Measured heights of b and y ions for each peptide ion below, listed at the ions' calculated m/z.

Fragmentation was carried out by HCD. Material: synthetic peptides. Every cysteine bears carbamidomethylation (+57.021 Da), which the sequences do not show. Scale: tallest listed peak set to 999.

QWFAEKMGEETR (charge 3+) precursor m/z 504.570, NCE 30
```text
1) 175.1190: 90 y1
2) 276.1666: 290 y2
3) 315.1452: 50 b2
4) 361.6605: 30 y6 2+
5) 405.2092: 150 y3
6) 425.7080: 310 y7 2+
7) 462.2136: 10 b3
8) 490.2293: 220 y8 2+
9) 525.7479: 659 y9 2+
10) 534.2518: 120 y4
11) 591.2733: 999 y5
12) 599.2820: 799 y10 2+
13) 662.2933: 20 b5
14) 692.3217: 60 y11 2+
15) 722.3138: 789 y6
16) 850.4088: 160 y7
17) 979.4513: 80 y8
18) 1050.4884: 30 y9
```

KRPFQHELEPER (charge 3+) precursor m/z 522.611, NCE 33
```text
1) 175.1190: 300 y1
2) 201.1108: 30 y3 2+
3) 265.1659: 20 b4 2+
4) 285.2033: 110 b2
5) 304.1616: 20 y2
6) 329.1952: 40 b5 2+
7) 397.7246: 659 b6 2+
8) 401.2143: 679 y3
9) 455.2249: 350 y7 2+
10) 462.2459: 799 b7 2+
11) 518.7880: 270 b8 2+
12) 529.3245: 60 b4
13) 530.2569: 340 y4
14) 583.3093: 290 b9 2+
15) 592.7884: 20 y9 2+
16) 631.8356: 20 b10 2+
17) 641.3148: 150 y10 2+
18) 643.3409: 999 y5
19) 657.3831: 280 b5
20) 696.3569: 70 b11 2+
21) 719.3653: 40 y11 2+
22) 772.3835: 599 y6
23) 794.4420: 80 b6
24) 909.4424: 160 y7
25) 923.4846: 20 b7
26) 1165.6113: 10 b9
```

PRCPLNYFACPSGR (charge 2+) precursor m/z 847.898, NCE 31
```text
1) 175.1190: 624 y1
2) 254.1611: 905 b2
3) 414.1918: 250 b3
4) 416.2252: 468 y4
5) 576.2559: 156 y5
6) 647.2930: 125 y6
7) 721.3212: 219 y12 2+
8) 794.3614: 250 y7
9) 957.4247: 156 y8
10) 1071.4677: 156 y9
11) 1119.5404: 375 b9
12) 1279.5710: 219 b10
13) 1281.6045: 999 y11
14) 1441.6351: 656 y12
15) 1520.6774: 219 b13
```

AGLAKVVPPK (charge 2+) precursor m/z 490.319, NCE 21
```text
1) 147.1128: 30 y1
2) 242.1499: 100 b3
3) 244.1656: 210 y2
4) 313.1870: 130 b4
5) 341.2183: 999 y3
6) 368.7394: 300 b8 2+
7) 369.7473: 110 y7 2+
8) 417.2658: 50 b9 2+
9) 426.2893: 140 y8 2+
10) 440.2867: 100 y4
11) 441.2820: 70 b5
12) 454.8000: 190 y9 2+
13) 539.3552: 130 y5
14) 540.3504: 160 b6
15) 639.4188: 999 b7
16) 667.4501: 150 y6
17) 736.4716: 200 b8
18) 738.4872: 170 y7
```